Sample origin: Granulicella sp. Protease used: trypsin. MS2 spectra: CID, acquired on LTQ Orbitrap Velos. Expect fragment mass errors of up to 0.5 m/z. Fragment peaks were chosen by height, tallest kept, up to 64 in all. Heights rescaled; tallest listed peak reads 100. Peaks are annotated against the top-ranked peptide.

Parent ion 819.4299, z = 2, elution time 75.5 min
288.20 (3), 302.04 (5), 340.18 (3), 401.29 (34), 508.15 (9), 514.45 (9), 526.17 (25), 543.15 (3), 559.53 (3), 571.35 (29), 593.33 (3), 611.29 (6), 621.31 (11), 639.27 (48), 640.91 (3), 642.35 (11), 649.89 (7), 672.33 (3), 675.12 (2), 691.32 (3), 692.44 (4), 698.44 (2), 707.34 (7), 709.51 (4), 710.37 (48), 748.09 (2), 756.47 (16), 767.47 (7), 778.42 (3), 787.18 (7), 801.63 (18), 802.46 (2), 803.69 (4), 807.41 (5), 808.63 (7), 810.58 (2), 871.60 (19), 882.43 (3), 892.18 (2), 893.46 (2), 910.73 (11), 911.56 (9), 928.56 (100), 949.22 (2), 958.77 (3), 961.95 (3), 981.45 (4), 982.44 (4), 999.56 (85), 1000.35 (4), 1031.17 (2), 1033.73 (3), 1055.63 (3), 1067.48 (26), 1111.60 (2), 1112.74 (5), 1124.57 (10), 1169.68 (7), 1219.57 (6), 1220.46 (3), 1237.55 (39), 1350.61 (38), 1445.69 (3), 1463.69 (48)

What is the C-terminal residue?
R (arginine).

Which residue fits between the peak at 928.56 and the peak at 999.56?
The gap comes to 71.00. The residue that fits is alanine (A), residue mass 71.04.

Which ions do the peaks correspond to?
928.56,y9
999.56,y10
710.37,b7
639.27,b6
1463.69,b15
1237.55,b13
1350.61,b14
401.29,y3
571.35,y5
1067.48,b11
526.17,b5
871.60,y8
756.47,y7
621.31,b6-H2O
642.35,y6
1124.57,b12
514.45,y4
508.15,b5-H2O
707.34,y14^2
1169.68,y12
767.47,b8
649.89,y13^2
611.29,a6
1219.57,b13-H2O
1112.74,y11
982.44,y10-NH3
692.44,b7-H2O
882.43,b9
288.20,y2
1445.69,b15-H2O
340.18,b3
810.58,parent-H2O^2

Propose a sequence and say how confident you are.
(-17.03)-QLDEGLAGDNAGLLLR (near certain, 99%)

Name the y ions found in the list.
y2, y3, y4, y5, y6, y7, y8, y9, y10, y11, y12, y13 and y14.